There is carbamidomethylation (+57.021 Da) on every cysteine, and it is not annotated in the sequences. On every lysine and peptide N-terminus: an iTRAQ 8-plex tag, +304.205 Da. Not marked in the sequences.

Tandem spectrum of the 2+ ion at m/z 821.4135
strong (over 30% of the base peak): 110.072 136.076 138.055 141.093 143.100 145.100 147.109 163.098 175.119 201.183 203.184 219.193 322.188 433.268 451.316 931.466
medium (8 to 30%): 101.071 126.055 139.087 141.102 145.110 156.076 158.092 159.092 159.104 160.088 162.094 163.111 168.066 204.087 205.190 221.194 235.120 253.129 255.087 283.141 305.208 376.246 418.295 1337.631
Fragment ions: {"101.071": "imm. Q", "136.076": "imm. Y", "158.092": "y1-NH3", "175.119": "y1", "322.188": "y2", "433.268": "b1", "931.466": "y7"}
Proposed peptide: QYDGIFYEFR, highly likely
Modified residues: only the fixed ones
Molecular formula: C71[13C]7H108N17[15N]O21
Error: -1.0 ppm
Matched intensity: 23%
Cleavages seen: 4 of 9
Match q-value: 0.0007
Neutral mass: 1640.812 Da

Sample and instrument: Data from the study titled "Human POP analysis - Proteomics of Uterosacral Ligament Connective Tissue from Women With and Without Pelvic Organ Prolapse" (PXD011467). Sample species: Homo sapiens. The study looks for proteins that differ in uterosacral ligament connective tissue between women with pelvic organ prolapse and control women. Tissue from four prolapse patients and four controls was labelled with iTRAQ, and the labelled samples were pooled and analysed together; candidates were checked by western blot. Recorded for this sample: material: uterosacral ligament connective tissue. Digestion protease: trypsin. The instrument used was Q Exactive.